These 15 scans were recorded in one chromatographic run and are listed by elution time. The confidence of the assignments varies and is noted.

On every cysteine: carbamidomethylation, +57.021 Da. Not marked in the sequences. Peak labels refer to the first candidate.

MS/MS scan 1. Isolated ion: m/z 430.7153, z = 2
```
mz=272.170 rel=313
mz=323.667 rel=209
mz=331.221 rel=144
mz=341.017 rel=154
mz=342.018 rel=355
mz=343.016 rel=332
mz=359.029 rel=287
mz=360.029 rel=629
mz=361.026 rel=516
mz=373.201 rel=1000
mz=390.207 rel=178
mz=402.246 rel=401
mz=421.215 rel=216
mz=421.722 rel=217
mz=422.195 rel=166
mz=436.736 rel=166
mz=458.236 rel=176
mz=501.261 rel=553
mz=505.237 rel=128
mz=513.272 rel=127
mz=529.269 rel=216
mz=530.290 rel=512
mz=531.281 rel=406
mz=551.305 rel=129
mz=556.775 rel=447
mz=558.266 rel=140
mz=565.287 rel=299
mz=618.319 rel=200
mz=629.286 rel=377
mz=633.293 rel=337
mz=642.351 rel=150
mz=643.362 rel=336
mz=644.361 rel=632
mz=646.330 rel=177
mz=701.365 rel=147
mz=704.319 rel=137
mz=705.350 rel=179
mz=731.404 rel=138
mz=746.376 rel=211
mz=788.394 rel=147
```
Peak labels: nothing assigned
Call: unassigned
Measured neutral mass: 859.416 Da

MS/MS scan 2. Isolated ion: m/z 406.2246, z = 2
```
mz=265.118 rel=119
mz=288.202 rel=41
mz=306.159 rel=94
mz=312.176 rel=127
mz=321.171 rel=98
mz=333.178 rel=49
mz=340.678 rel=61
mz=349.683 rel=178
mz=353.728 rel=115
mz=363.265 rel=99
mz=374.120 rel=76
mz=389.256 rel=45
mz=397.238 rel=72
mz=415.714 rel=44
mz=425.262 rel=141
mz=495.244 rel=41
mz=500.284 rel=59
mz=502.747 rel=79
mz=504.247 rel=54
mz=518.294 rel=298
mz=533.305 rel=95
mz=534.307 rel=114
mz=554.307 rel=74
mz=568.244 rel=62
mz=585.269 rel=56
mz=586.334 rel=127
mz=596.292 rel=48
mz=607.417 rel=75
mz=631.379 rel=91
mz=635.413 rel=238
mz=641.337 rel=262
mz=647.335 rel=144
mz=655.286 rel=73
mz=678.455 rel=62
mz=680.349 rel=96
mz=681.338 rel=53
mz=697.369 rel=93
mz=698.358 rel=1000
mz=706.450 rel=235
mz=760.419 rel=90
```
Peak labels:
m/z 288.202: y2
m/z 425.262: y3
m/z 554.307: y4
Call: VSAEHLR
Probability correct: 0.45
Other contenders: VASEHLR (prob. 0.05)
These differ by one swap of neighbours.
Measured neutral mass: 810.435 Da
Apparently also in the isolation window: VIDEEIGKADK/3 at m/z 406.22, with y3 333.178, y5 518.294, y6 631.379, y7 760.419

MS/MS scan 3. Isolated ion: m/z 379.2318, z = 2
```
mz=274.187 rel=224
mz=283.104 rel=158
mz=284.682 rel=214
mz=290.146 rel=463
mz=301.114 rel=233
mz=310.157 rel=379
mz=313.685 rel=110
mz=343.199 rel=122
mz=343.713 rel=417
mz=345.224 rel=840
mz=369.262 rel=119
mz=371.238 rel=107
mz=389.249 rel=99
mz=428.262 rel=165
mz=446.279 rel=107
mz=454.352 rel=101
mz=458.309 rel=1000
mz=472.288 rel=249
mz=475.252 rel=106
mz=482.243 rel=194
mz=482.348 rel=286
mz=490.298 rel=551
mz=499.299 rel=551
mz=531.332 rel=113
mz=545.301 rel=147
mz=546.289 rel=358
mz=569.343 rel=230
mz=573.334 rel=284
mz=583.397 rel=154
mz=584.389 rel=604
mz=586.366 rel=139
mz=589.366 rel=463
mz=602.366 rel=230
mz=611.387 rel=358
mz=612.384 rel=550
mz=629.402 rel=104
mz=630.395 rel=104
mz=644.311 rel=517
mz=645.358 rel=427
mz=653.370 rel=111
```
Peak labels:
m/z 389.249: y3
m/z 490.298: y4
m/z 589.366: y5
m/z 343.713: y6^2+
m/z 371.238: y3-18
m/z 472.288: y4-18
Call: APVTTLR
Probability correct: 0.85
Modifications: none
Matched intensity: 16%
Measured neutral mass: 756.449 Da

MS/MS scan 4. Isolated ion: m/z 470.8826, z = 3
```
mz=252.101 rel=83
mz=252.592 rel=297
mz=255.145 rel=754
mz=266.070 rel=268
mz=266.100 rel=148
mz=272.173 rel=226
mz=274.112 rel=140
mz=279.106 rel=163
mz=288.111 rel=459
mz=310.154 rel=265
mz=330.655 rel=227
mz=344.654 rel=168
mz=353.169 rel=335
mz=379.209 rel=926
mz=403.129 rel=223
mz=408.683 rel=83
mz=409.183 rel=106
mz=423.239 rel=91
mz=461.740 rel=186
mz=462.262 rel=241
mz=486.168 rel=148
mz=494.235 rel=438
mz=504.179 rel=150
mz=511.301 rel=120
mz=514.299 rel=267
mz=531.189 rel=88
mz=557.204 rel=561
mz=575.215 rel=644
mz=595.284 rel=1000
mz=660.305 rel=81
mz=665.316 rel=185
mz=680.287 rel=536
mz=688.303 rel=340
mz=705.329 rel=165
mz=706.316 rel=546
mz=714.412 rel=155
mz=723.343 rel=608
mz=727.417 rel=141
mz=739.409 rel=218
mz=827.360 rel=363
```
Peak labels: nothing assigned
Call: unidentified
Measured neutral mass: 1409.626 Da

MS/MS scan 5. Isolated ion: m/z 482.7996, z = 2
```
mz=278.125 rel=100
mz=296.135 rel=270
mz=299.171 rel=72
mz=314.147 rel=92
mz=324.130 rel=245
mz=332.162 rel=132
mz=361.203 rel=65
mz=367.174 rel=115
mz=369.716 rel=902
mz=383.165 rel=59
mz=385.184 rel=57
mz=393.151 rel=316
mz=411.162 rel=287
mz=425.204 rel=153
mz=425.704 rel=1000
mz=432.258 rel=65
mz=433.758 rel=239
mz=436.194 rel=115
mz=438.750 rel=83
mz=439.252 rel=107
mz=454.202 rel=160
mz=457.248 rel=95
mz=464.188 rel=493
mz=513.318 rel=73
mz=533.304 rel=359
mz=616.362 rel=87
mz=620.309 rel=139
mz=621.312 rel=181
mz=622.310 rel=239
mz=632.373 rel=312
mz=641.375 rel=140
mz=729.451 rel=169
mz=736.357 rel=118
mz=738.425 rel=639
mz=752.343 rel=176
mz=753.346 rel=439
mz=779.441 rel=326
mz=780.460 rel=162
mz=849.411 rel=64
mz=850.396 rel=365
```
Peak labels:
m/z 513.318: y5
m/z 641.375: y6
m/z 738.425: y7
m/z 369.716: y7^2+
m/z 361.203: y7-17^2+
Call: LLPQRPLGA
Probability correct: 0.60
Measured neutral mass: 963.585 Da
Apparently also in the isolation window: SPFVTSGIR/2 at m/z 482.27, with b3 332.162, y4 432.258, y5 533.304, y6 632.373, y7 779.441

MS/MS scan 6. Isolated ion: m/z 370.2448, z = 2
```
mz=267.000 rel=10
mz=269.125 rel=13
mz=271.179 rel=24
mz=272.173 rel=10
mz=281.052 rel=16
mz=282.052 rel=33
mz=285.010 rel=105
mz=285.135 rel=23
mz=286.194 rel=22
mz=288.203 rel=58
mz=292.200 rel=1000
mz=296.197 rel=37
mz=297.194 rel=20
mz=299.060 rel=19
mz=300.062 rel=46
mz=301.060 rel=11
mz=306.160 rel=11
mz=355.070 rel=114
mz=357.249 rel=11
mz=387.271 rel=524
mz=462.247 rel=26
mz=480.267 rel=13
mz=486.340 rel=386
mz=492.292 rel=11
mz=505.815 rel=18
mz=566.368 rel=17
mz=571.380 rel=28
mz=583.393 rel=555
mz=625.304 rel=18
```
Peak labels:
m/z 288.203: y2
m/z 387.271: y3
m/z 486.340: y4
m/z 583.393: y5
m/z 292.200: y5^2+
m/z 271.179: y2-17
m/z 566.368: y5-17
m/z 296.197: int. VPV
Call: GVPVVLR
Probability correct: 0.85
Modifications: none
Matched intensity: 82%
Protein match: Methylenetetrahydrofolate--tRNA-(uracil-5-)-methyltransferase TrmFO (trmFO, Q9S449)
Measured neutral mass: 738.475 Da

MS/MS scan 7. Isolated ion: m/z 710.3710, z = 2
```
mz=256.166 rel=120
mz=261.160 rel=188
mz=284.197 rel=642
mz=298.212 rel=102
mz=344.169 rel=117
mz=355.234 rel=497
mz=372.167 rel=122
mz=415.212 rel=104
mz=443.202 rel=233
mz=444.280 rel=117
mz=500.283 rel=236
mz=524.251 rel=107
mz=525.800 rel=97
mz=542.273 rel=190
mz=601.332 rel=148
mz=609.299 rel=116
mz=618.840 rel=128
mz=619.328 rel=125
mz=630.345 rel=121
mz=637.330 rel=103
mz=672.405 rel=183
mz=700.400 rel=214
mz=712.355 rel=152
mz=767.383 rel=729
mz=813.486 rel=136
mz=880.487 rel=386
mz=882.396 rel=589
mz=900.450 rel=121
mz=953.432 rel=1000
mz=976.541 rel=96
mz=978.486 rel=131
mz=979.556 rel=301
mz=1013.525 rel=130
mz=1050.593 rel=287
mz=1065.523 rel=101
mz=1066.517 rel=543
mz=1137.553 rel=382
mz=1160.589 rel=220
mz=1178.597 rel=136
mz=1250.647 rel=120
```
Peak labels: nothing assigned
Call: none found
Measured neutral mass: 1418.727 Da

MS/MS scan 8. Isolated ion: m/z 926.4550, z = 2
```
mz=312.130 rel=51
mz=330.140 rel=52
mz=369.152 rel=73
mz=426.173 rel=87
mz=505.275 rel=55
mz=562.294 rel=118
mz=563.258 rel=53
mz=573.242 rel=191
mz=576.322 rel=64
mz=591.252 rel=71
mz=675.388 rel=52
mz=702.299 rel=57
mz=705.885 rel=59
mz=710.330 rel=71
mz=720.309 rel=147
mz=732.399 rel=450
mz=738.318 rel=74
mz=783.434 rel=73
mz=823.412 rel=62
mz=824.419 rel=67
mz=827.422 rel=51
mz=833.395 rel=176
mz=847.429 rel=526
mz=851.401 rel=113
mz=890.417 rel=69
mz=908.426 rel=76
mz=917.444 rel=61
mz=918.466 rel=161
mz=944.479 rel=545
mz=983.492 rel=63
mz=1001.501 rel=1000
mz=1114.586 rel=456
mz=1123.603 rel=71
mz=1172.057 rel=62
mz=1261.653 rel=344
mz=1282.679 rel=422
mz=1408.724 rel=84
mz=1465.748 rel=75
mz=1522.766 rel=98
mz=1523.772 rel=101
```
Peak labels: nothing assigned
Call: no peptide assigned
Measured neutral mass: 1850.895 Da
Seems to contain ions of: GSGGAGGFFLGPNGLGTSAAR/2 at m/z 925.96, with b5 330.140, y5 505.275, y6 562.294, b8 591.252, y8 732.399, b9 738.318, b10 851.401, b11 908.426

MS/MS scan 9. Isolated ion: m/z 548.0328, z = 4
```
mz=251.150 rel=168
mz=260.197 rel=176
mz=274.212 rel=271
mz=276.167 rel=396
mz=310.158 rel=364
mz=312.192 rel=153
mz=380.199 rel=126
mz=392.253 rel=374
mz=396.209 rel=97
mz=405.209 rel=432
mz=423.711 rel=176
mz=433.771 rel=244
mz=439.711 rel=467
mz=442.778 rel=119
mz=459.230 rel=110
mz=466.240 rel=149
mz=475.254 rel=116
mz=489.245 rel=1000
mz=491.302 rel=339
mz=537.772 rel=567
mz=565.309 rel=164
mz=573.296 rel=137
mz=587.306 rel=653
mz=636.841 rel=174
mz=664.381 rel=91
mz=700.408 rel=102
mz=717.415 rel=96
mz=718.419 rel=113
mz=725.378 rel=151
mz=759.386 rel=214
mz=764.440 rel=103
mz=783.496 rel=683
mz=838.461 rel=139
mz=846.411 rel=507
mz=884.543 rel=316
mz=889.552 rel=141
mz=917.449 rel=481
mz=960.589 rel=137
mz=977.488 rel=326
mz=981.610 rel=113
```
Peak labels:
m/z 700.408: y6
m/z 636.841: y11^2+
m/z 846.411: b7
m/z 917.449: b8
Call: LGNWLFDAMNIDVNINALR
Probability correct: 0.40
Measured neutral mass: 2188.102 Da

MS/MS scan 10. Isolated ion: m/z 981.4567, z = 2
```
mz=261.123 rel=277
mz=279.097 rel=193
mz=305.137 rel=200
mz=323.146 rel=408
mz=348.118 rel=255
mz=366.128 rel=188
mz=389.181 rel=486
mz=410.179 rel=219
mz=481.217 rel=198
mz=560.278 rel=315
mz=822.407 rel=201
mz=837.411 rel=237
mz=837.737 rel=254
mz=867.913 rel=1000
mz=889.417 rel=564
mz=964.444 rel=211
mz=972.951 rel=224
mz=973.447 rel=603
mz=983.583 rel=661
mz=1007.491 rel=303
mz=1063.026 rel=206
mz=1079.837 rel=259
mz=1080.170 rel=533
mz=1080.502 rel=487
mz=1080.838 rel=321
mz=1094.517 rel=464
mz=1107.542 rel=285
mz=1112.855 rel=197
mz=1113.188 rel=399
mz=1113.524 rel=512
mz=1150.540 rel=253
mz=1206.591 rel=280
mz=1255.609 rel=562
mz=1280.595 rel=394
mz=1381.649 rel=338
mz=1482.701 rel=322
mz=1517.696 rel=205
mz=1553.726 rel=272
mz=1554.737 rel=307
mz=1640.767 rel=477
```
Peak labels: nothing assigned
Call: unassigned
Measured neutral mass: 1960.899 Da
Seems to contain ions of: NAHSATTWSGQYVGGAEAR/2 at m/z 981.95, with b3 323.146, b4 410.179, b5 481.217, y6 560.278, y8 822.407, y10 1007.491, y11 1094.517, y12 1280.595, y13 1381.649, y14 1482.701, y15 1553.726, y16 1640.767

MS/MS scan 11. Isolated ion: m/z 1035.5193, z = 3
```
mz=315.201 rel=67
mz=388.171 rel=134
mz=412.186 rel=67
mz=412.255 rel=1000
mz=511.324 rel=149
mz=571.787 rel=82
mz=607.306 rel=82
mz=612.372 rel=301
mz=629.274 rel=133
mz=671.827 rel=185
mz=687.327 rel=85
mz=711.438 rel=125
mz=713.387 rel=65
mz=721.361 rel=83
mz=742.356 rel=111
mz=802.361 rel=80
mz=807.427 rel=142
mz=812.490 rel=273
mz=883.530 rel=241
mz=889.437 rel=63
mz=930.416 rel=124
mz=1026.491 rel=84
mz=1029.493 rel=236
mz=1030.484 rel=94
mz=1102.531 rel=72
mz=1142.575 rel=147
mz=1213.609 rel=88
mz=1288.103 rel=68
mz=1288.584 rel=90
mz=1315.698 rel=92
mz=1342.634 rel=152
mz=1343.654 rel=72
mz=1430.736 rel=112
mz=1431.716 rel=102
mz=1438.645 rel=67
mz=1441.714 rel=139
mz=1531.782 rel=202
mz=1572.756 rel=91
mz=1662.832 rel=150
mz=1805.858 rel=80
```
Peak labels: nothing assigned
Call: none found
Measured neutral mass: 3103.536 Da

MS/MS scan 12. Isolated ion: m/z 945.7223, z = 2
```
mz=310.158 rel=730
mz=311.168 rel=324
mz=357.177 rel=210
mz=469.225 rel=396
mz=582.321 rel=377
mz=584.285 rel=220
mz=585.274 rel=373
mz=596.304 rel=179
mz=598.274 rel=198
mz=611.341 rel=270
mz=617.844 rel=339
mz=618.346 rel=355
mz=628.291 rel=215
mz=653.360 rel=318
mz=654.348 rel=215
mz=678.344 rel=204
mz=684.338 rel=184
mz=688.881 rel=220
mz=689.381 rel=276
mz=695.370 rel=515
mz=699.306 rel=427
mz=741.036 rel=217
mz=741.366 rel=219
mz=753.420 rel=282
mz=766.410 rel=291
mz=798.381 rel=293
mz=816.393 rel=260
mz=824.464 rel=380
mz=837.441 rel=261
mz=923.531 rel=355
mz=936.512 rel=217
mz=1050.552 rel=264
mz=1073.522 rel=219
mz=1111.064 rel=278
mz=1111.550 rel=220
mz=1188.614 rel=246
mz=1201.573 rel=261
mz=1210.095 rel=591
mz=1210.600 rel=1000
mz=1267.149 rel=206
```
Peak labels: nothing assigned
Call: no confident match
Measured neutral mass: 1889.430 Da

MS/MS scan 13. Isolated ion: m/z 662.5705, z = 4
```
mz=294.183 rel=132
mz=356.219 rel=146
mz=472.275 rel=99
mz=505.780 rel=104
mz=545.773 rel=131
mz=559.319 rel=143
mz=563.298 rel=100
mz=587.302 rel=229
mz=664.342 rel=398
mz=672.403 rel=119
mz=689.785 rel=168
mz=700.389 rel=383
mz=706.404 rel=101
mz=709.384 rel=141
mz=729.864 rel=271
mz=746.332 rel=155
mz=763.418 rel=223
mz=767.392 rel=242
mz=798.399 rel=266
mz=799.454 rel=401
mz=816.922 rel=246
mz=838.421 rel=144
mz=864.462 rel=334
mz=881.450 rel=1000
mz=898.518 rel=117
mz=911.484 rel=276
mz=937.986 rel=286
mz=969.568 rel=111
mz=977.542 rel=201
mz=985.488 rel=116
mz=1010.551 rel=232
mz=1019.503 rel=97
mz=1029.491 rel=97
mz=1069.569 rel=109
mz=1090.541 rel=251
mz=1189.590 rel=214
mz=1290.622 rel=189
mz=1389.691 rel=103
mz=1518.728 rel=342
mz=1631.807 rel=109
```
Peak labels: nothing assigned
Call: unidentified
Measured neutral mass: 2646.253 Da

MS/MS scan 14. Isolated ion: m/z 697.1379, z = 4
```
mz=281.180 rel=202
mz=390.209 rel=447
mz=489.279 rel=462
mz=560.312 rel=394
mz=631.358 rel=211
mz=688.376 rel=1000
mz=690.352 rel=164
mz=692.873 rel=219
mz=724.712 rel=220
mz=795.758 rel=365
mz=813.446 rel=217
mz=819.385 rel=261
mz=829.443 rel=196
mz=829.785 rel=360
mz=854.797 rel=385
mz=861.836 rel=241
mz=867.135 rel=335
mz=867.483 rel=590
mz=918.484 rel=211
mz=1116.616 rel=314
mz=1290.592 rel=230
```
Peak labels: nothing assigned
Call: no peptide assigned
Measured neutral mass: 2784.522 Da
Seems to contain ions of: GDFKEIEGLADDLGAAVGASR/3 at m/z 697.68, with y4 390.209, y5 489.279, y6 560.312, y8 688.376, b7 819.385, b12 1290.592

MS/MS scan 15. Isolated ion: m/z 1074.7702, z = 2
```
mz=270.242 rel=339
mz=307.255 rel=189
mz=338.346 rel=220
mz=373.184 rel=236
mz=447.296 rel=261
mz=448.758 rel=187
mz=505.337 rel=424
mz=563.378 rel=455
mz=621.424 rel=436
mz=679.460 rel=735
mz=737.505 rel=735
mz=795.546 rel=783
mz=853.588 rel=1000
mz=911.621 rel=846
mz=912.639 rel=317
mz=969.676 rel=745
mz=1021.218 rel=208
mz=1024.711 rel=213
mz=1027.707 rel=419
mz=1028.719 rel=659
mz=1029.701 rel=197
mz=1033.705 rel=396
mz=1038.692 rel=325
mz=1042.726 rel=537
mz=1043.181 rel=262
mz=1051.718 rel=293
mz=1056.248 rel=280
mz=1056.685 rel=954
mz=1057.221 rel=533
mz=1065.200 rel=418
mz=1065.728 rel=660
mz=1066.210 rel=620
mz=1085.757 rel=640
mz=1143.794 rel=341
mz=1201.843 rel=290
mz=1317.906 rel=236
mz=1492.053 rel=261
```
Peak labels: nothing assigned
Call: no reliable match
Measured neutral mass: 2147.526 Da

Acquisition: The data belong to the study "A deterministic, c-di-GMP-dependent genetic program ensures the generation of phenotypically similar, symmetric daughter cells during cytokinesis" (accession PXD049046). organism=Myxococcus xanthus. Sample details: material: cells; treatment: biotin 100 µM and cephalexin 35 µg/ml; time: 4 h; medium: 1% CTT liquid medium; extract: streptavidin enrichment of biotinylated proteins, on-bead tryptic digest. Digest: trypsin. Precursors were fragmented using HCD; instrument: Orbitrap Exploris 480.